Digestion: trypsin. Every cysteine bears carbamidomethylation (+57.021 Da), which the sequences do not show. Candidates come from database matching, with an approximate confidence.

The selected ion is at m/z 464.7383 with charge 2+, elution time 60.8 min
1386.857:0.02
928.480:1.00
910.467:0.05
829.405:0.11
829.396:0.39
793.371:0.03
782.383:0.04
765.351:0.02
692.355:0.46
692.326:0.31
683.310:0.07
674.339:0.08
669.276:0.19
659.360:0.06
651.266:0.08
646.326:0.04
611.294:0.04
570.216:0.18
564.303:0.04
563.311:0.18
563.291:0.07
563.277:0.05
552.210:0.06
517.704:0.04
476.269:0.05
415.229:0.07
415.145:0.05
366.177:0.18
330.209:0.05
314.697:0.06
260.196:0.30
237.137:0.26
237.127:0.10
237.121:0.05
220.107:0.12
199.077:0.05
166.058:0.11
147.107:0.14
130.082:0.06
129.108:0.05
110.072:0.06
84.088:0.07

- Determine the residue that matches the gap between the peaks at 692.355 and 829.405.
  The gap equals 137.050 and corresponds to histidine (H), which has a residue mass of 137.059.

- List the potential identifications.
  VHESSEIK
Posterior probability: 0.99
Runners-up: nothing close

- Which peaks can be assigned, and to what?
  [(260.196, "y2"), (476.269, "y4"), (563.311, "y5"), (692.355, "y6"), (829.405, "y7"), (237.137, "b2"), (366.177, "b3"), (669.276, "b6"), (782.383, "b7"), (674.339, "y6-H2O"), (651.266, "b6-H2O"), (110.072, "imm(H)")]